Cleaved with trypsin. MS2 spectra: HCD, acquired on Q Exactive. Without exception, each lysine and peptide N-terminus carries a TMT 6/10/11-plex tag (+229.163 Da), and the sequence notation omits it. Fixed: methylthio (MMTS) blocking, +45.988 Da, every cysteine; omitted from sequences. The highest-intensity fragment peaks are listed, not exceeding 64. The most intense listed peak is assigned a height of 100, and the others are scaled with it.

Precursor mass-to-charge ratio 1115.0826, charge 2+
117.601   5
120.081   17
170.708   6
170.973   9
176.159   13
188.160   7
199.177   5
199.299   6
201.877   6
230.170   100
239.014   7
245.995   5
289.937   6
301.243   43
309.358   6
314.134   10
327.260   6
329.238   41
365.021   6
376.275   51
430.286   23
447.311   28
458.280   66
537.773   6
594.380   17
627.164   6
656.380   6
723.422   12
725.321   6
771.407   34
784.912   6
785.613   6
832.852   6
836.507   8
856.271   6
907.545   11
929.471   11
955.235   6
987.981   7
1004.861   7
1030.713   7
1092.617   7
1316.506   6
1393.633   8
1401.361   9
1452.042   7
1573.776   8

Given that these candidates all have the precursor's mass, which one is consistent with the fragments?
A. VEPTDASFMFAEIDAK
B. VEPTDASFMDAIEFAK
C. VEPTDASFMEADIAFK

Which one? B, VEPTDASFMDAIEFAK. b and y ions that find a matching peak: 8 for A, 12 for B and 8 for C.

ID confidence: confident, 99%
Assignments:
ion	m/z
y_1	376.275
y_2	447.311
y_3	594.380
y_4	723.422
y_5	836.507
y_6	907.545
y_12	1573.776
b_1	329.238
b_2	458.280
b_4	656.380
b_5	771.407
b_7	929.471
a_1	301.243
a_2	430.286
internal-PTD	314.134
imm. F	120.081
whole tag	230.170